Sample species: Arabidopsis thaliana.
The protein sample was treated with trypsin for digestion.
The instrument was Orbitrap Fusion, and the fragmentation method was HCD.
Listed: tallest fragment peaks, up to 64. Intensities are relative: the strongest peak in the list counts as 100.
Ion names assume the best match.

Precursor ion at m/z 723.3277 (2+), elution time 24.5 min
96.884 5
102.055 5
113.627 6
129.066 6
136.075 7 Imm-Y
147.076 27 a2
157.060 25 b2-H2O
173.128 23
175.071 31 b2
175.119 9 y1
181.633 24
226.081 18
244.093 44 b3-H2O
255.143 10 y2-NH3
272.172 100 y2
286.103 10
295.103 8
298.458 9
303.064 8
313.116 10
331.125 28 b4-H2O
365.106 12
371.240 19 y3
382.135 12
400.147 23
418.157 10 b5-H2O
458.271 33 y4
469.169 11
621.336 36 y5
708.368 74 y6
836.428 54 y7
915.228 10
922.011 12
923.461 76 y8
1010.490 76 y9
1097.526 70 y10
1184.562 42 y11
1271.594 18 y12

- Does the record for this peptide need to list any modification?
  No, none to report.

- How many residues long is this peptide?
  Length: 14 residues.

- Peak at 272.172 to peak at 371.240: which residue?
  It works out to 99.068, which fits valine (V) (residue mass 99.068).

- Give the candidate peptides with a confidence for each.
  SSSSSSSQSYSVPR, 0.99

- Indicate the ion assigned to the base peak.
  The peak at m/z 272.172 comes from y2, that is, the last 2 residues (PR), charge 1+.

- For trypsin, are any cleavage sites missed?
  Count: 0.